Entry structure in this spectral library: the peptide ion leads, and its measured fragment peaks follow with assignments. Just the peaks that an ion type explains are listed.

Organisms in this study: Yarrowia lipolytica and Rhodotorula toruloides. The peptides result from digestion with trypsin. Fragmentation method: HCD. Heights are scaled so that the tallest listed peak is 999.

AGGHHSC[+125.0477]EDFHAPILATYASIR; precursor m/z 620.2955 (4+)
110.0706	60	imm H
120.0802	50	imm F
136.0750	313	imm Y
175.1181	74	y1+
183.1480	56	internal PI-CO
211.1433	45	internal PI
288.2013	50	y2+
305.1713	64	y5++
323.1468	37	b4+
324.2275	43	internal PIL
355.6949	50	y6++
375.2345	233	y3+
382.2087	98	y7-H2O++
446.2717	675	y4+
458.8455	66	b12+++
491.1962	97	b13+++
528.8931	59	b14+++
543.8167	44	y10-H2O++
609.3354	515	y5+
615.7929	600	precursor-H2O++++
616.0437	209	precursor-NH3++++
623.9468	62	b17+++
652.2484	200	b11++
687.7671	445	b12++
710.3835	380	y6+
736.2940	160	b13++
763.4096	104	y7-H2O+
781.4193	241	y7+
783.8318	38	b14-H2O++
792.8346	999	b14++
849.3770	644	b15++
876.4893	57	y8-H2O+
884.8950	489	b16++
926.4128	450	b17-H2O++
935.4208	137	b17++
1019.3610	130	b9+
1166.4374	76	b10+
1303.4912	44	b11+
1374.5293	136	b12+
Reliability: 0.99